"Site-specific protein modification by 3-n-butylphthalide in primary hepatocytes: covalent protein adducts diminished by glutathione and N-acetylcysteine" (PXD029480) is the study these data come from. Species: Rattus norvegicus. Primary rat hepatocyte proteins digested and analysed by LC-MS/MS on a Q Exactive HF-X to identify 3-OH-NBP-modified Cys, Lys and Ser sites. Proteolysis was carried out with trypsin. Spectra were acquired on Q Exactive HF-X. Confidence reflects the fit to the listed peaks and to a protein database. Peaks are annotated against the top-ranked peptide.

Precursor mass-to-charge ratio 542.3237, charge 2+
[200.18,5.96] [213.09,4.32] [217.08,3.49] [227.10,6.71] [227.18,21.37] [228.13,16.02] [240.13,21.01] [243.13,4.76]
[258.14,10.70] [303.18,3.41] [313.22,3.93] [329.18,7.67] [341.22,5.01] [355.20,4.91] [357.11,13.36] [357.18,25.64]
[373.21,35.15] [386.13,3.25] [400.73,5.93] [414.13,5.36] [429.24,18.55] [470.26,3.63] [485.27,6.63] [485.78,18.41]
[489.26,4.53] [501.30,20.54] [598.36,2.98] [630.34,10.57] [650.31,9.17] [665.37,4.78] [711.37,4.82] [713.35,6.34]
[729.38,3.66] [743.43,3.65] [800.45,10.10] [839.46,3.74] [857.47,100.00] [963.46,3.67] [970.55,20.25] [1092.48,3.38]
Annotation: y3 +PEK at 373.21 | y4 +K at 501.30 | y5 +E at 630.34 | y6 +L at 743.43 | y7 +G at 800.45 | y7(2+) at 400.73 | y8 +G at 857.47 | y8(2+) at 429.24 | y9 +L at 970.55 | y9(2+) at 485.78 | b4 at 341.22 | y2-H2O at 258.14 | y3-H2O at 355.20 | y8-H2O at 839.46 | int(PE) at 227.10
Best candidate: ILGGLEKPEK [high, 99%]
Mods: none; Precursor error: -0.7 ppm; Bonds covered: 7 of 9; Protein: Microsomal triglyceride transfer protein large subunit (Mttp, D4A1W8); Taxon: Rattus norvegicus; Cleavage: one end was not made by the enzyme; Order taken from the database: P8-K10